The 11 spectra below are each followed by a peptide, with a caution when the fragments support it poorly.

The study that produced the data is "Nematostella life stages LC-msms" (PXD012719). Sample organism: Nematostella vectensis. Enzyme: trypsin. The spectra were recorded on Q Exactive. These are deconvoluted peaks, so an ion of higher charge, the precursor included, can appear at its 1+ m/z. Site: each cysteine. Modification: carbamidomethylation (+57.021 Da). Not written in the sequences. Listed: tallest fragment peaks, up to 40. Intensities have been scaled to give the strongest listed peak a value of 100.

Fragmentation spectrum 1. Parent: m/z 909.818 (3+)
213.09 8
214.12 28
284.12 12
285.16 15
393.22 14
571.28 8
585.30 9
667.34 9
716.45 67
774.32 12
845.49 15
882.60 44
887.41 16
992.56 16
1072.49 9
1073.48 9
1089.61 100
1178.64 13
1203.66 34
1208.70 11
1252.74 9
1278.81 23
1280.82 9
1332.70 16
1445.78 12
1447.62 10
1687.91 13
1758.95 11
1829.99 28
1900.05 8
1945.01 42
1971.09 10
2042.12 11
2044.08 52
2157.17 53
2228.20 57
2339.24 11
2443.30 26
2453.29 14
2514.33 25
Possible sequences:
1. VNASQALVDAANKLENPFEPLIAFR, probability 0.99
Explained intensity: 71%
Bond coverage: 17 of 24
Neutral mass: 2726.432 Da
Annotated peaks:
| m/z | ion |
|---|---|
| 393.22 | y3 |
| 716.45 | y6 |
| 845.49 | y7 |
| 992.56 | y8 |
| 1089.61 | y9 |
| 1332.70 | y11 |
| 1445.78 | y12 |
| 1687.91 | y14 |
| 1758.95 | y15 |
| 1829.99 | y16 |
| 1945.01 | y17 |
| 2044.08 | y18 |
| 2157.17 | y19 |
| 2228.20 | y20 |
| 1178.64 | y21++ |
| 2443.30 | y22 |
| 2514.33 | y23 |
| 214.12 | b2 |
| 285.16 | b3 |
| 571.28 | b6 |
| 2339.24 | y21-NH3 |
| 667.34 | b7-NH3 |

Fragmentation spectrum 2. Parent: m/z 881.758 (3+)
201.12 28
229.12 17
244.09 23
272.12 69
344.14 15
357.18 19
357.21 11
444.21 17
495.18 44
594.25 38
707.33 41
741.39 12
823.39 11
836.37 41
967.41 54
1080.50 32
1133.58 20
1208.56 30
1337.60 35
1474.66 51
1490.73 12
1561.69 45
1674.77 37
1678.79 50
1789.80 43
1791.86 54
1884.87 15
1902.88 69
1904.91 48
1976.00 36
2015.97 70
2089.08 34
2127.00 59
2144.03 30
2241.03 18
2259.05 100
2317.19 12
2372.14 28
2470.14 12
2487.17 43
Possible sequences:
1. GVDLDQLLDLSHEQLMELVCCR, probability 0.99
Explained intensity: 78%
Bond coverage: 18 of 21
Neutral mass: 2642.252 Da
Annotated peaks:
| m/z | ion |
|---|---|
| 495.18 | y3 |
| 594.25 | y4 |
| 707.33 | y5 |
| 836.37 | y6 |
| 967.41 | y7 |
| 1080.50 | y8 |
| 1208.56 | y9 |
| 1337.60 | y10 |
| 1474.66 | y11 |
| 1561.69 | y12 |
| 1674.77 | y13 |
| 1789.80 | y14 |
| 1902.88 | y15 |
| 2015.97 | y16 |
| 2144.03 | y17 |
| 2259.05 | y18 |
| 2372.14 | y19 |
| 2487.17 | y20 |
| 272.12 | b3 |
| 1884.87 | y15-H2O |
| 2127.00 | y17-NH3 |
| 2241.03 | y18-H2O |
| 2470.14 | y20-NH3 |
| 201.12 | LS internal |
| 229.12 | DL internal |
| 244.09 | DQ internal |
| 344.14 | DLD internal |
| 357.18 | LDQ internal |

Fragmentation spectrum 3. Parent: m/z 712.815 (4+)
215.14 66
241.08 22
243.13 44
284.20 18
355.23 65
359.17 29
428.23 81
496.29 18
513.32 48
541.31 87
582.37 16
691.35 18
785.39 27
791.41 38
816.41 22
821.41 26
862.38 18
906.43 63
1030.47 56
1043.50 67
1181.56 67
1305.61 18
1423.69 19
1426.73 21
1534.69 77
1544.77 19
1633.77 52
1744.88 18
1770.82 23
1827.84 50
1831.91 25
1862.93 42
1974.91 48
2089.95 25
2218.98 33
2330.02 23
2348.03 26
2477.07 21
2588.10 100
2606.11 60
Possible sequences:
1. LEEEEEDFGHVGGDVYHDTSTMVRP, probability 0.99
Explained intensity: 52%
Bond coverage: 14 of 24
Neutral mass: 2847.231 Da
Annotated peaks:
| m/z | ion |
|---|---|
| 791.41 | y7 |
| 906.43 | y8 |
| 1043.50 | y9 |
| 1305.61 | y11 |
| 1534.69 | y14 |
| 1633.77 | y15 |
| 1770.82 | y16 |
| 1827.84 | y17 |
| 1974.91 | y18 |
| 2089.95 | y19 |
| 2218.98 | y20 |
| 2348.03 | y21 |
| 2477.07 | y22 |
| 2606.11 | y23 |
| 243.13 | b2 |
| 2330.02 | y21-H2O |
| 2588.10 | y23-H2O |
| 215.14 | a2 |

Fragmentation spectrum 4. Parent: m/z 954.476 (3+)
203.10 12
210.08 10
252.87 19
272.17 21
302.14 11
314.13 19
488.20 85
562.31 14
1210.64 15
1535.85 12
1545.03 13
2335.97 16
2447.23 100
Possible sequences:
1. TPDTPFSLFEGMAGTVHFLADLIEPR, probability 0.60
2. something unlisted, probability 0.40
Neutral mass: 2860.406 Da
Annotated peaks:
| m/z | ion |
|---|---|
| 272.17 | y2 |
| 1210.64 | y10 |
| 2447.23 | y22 |
| 314.13 | b3 |

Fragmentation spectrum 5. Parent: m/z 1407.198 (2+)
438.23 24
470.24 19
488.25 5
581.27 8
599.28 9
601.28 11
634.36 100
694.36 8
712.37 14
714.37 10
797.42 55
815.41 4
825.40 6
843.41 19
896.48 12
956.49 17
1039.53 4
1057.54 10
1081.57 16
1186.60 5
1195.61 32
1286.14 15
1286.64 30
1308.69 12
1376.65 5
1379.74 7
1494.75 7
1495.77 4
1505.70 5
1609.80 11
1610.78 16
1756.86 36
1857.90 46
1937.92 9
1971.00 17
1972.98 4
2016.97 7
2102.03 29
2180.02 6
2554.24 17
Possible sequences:
1. EIPQMIMLTFDDAINGQVYPVYQK, probability 0.99
Explained intensity: 94%
Bond coverage: 16 of 23
Neutral mass: 2812.381 Da
Annotated peaks:
| m/z | ion |
|---|---|
| 438.23 | y3 |
| 634.36 | y5 |
| 797.42 | y6 |
| 896.48 | y7 |
| 1081.57 | y9 |
| 1195.61 | y10 |
| 1308.69 | y11 |
| 1379.74 | y12 |
| 1494.75 | y13 |
| 1609.80 | y14 |
| 1756.86 | y15 |
| 1857.90 | y16 |
| 1971.00 | y17 |
| 2102.03 | y18 |
| 1286.14 | y22++ |
| 599.28 | b5 |
| 712.37 | b6 |
| 843.41 | b7 |
| 956.49 | b8 |
| 1057.54 | b9 |
| 1505.70 | b13 |
| 2016.97 | b18 |
| 2180.02 | b19 |
| 2554.24 | y22-NH3 |
| 581.27 | b5-H2O |
| 694.36 | b6-H2O |
| 825.40 | b7-H2O |
| 1039.53 | b9-H2O |
| 1186.60 | b10-H2O |
| 815.41 | a7 |
| 470.24 | IPQM internal |
| 488.25 | QVYP internal |
| 601.28 | PQMIM internal |
| 714.37 | PQMIML internal |
| 1286.64 | y22++ 13C |

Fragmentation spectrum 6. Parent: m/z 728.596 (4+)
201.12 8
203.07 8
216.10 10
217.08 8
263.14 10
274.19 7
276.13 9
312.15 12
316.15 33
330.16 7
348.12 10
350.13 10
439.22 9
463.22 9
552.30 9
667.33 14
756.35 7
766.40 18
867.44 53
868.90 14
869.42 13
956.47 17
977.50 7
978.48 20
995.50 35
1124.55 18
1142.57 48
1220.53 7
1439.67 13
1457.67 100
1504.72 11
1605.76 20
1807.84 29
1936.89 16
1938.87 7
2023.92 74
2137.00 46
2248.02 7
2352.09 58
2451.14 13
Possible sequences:
1. LSEMVSQLSEAMTGVKHEQEYMEVR, probability 0.99
Explained intensity: 41%
Bond coverage: 13 of 24
Neutral mass: 2910.355 Da
Annotated peaks:
| m/z | ion |
|---|---|
| 274.19 | y2 |
| 1220.53 | y9 |
| 1504.72 | y12 |
| 1605.76 | y13 |
| 868.90 | y14++ |
| 1807.84 | y15 |
| 1936.89 | y16 |
| 2023.92 | y17 |
| 2137.00 | y18 |
| 2352.09 | y20 |
| 2451.14 | y21 |
| 201.12 | b2 |
| 330.16 | b3 |
| 2248.02 | y19-NH3 |
| 312.15 | b3-H2O |
| 348.12 | SEM internal |

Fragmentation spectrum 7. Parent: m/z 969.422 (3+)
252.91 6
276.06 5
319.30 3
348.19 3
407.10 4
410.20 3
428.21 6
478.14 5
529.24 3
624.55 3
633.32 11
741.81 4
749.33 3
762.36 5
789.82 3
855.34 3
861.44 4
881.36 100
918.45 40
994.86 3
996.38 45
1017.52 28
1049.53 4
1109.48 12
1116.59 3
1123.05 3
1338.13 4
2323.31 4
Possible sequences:
1. IAMPASSWLDDYFNWIDPSTTCCR, probability 0.60
2. something unlisted, probability 0.40
Neutral mass: 2905.244 Da
Annotated peaks:
| m/z | ion |
|---|---|
| 881.36 | y7 |
| 996.38 | y8 |
| 1109.48 | y9 |
| 478.14 | y3-NH3 |
| 529.24 | NWID internal |

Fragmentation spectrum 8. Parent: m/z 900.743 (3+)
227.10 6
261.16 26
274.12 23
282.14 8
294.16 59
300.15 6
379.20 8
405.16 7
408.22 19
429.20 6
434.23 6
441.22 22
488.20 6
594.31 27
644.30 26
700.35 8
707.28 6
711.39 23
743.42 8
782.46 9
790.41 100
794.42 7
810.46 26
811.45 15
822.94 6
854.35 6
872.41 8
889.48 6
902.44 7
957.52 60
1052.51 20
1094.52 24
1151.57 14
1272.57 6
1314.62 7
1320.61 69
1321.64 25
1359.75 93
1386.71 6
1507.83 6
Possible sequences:
1. LCMLTVETTDTDPEGNESIWFGGK, probability 0.90
Explained intensity: 26%
Bond coverage: 8 of 23
Neutral mass: 2699.207 Da
Annotated peaks:
| m/z | ion |
|---|---|
| 261.16 | y3 |
| 408.22 | y4 |
| 594.31 | y5 |
| 794.42 | y7 |
| 1094.52 | y10 |
| 1320.61 | y12 |
| 274.12 | b2 |
| 405.16 | b3 |
| 700.35 | b6-H2O |

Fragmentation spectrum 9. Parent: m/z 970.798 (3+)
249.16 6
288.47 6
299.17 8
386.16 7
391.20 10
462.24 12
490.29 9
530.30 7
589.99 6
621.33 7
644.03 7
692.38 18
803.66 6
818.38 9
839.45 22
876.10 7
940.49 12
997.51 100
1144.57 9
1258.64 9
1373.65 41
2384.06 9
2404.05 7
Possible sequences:
1. LYNAIMEAGQEFGIDNFGTFAMTTLR, probability 0.90
Explained intensity: 84%
Bond coverage: 11 of 25
Neutral mass: 2909.372 Da
Annotated peaks:
| m/z | ion |
|---|---|
| 490.29 | y4 |
| 621.33 | y5 |
| 692.38 | y6 |
| 839.45 | y7 |
| 940.49 | y8 |
| 997.51 | y9 |
| 1144.57 | y10 |
| 1258.64 | y11 |
| 1373.65 | y12 |
| 391.20 | b3 |
| 462.24 | b4 |
| 818.38 | b7-NH3 |
| 2404.05 | b22-NH3 |
| 249.16 | a2 |
| 299.17 | NAI internal |

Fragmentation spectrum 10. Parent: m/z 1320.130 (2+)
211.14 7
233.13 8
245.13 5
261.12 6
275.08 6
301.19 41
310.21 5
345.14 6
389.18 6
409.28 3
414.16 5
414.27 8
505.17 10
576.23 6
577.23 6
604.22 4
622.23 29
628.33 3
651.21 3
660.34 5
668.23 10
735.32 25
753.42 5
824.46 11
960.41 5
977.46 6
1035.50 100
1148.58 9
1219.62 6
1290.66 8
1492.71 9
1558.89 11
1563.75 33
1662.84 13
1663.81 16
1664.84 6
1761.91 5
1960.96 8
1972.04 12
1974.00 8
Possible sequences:
1. TENCYPLVVASDAAIPFMMDIPGK, probability 0.99
Explained intensity: 79%
Bond coverage: 14 of 23
Neutral mass: 2638.245 Da
Annotated peaks:
| m/z | ion |
|---|---|
| 301.19 | y3 |
| 414.27 | y4 |
| 660.34 | y6 |
| 1035.50 | y9 |
| 1148.58 | y10 |
| 1219.62 | y11 |
| 1290.66 | y12 |
| 1492.71 | y14 |
| 1563.75 | y15 |
| 1662.84 | y16 |
| 1761.91 | y17 |
| 1972.04 | y19 |
| 345.14 | b3 |
| 505.17 | b4 |
| 668.23 | b5 |
| 651.21 | b5-NH3 |
| 960.41 | b8-NH3 |
| 211.14 | PL internal |
| 233.13 | YP-CO internal |
| 245.13 | PF internal |
| 261.12 | YP internal |
| 275.08 | NC internal |
| 310.21 | PLV internal |
| 409.28 | PLVV internal |
| 622.23 | PFMMD internal |
| 735.32 | PFMMDI internal |

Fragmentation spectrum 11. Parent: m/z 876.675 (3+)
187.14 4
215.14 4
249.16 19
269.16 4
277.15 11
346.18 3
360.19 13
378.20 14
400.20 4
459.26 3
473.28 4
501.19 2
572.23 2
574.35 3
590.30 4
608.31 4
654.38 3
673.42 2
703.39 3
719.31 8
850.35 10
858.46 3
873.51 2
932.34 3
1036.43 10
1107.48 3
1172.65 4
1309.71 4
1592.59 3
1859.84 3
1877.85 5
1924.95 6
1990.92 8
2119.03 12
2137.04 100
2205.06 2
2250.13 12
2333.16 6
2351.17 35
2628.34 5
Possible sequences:
1. CPGWASSGECSNNNAWMSNNCPK, probability 0.90
Explained intensity: 11%
Bond coverage: 6 of 22
Neutral mass: 2627.003 Da
Annotated peaks:
| m/z | ion |
|---|---|
| 719.31 | y6 |
| 850.35 | y7 |
| 1036.43 | y8 |
| 1107.48 | y9 |
| 501.19 | b4 |
| 572.23 | b5 |
| 1592.59 | b15 |